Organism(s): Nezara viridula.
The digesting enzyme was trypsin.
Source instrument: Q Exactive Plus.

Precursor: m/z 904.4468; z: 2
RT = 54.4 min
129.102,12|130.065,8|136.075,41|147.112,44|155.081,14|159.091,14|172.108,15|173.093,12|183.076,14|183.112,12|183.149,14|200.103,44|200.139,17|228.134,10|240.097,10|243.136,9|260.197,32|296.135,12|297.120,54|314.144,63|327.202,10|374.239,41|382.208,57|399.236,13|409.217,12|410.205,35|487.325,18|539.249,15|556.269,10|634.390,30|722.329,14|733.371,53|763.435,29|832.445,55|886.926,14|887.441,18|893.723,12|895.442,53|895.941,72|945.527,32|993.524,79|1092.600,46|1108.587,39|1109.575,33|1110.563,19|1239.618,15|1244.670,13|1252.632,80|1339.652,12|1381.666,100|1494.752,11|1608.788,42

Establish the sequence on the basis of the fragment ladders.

From precursor m/z 904.4468 and charge 2+, the neutral mass comes to 1806.879 Da.

y series read C-terminus first; origin at water plus a proton (19.018):
y1 147.112: +128.094 = K
y2 260.197: +113.085 = L/I
y3 374.239: +114.042 = N
y4 487.325: +113.086 = L/I
y5 634.390: +147.065 = F
y6 763.435: +129.045 = E
y8 993.524: +230.089 = a gap that fits E + T, or M + V (order open)
y9 1092.600: +99.076 = V
y10 1252.632: +160.032 = C(+57.02)
y11 1381.666: +129.034 = E
y12 1494.752: +113.086 = L/I
y13 1608.788: +114.036 = N
Remaining mass between the last y ion and MH+: 199.10 = a gap that fits A + Q (order open)

b ions read from the N-terminal end; the starting point is a proton (1.007):
b2 200.103: +199.096 = a gap that fits A + Q (order open)
b3 314.144: +114.041 = N
b5 556.269: +242.125 = a gap that fits E + L/I, or K + N (order open)

Putting the steps together: <199.096>NLEC(cam)V<230.089>EFLNLK. This is not a full sequence. L is written for L/I.

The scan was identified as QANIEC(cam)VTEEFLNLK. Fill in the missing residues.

- QA: calculated 199.096, observed 199.096
- TE: calculated 230.090, observed 230.089
The peptide's calculated mass is 1806.882 Da.

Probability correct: 99%
Peak assignments: 1381.666 y11; 1252.632 y10; 993.524 y8; 895.941 p-NH3 2+; 314.144 b3; 297.120 b3-NH3; 895.442 p-H2O 2+; 1092.600 y9; 147.112 y1; 200.103 b2; 1608.788 y13; 374.239 y3; 410.205 b4-NH3; 260.197 y2; 634.390 y5; 763.435 y6; 487.325 y4; 200.139 int. NI-CO; 172.108 a2; 539.249 b5-NH3; 183.076 b2-NH3; 296.135 b3-H2O; 409.217 b4-H2O; 129.102 y1-H2O; 1494.752 y12; 556.269 b5; 228.134 int. NI; 243.136 int. IE